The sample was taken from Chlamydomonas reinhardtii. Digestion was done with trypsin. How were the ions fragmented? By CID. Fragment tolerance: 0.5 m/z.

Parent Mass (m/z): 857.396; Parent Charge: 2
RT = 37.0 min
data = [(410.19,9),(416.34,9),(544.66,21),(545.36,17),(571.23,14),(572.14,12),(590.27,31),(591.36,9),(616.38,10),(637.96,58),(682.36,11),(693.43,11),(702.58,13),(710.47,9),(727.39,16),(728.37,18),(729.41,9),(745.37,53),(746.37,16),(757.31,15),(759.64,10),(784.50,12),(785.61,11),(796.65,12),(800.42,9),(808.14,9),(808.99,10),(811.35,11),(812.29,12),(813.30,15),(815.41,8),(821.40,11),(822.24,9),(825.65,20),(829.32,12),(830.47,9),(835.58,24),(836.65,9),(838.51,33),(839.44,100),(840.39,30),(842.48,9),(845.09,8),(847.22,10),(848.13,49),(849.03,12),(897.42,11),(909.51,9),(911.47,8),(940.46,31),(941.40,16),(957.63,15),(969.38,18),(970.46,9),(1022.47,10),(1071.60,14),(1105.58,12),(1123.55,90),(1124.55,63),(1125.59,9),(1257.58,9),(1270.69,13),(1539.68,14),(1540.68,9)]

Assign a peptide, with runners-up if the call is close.
YFEGEMPDEATIRR (firm)

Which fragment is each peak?
y4 (545.36), y5 (616.38), y11++ (637.96), y12++ (702.58), y6-H2O (727.39), y6-NH3 (728.37), y6-NH3 M+1 (729.41), y6 (745.37), y6 M+1 (746.37), b6 (757.31), y7-H2O (842.48), precursor-H2O++ (848.13), y8-NH3 (940.46), y8-NH3 M+1 (941.40), y8 (957.63), b8 (969.38), b8 M+1 (970.46), y11-NH3 (1257.58), b13 (1539.68), b13 M+1 (1540.68)

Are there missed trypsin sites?
n = 1; after R13.

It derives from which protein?
Elongation factor G, chloroplastic (CHLRE_02g076250v5, A0A2K3E076), residues 308 to 321.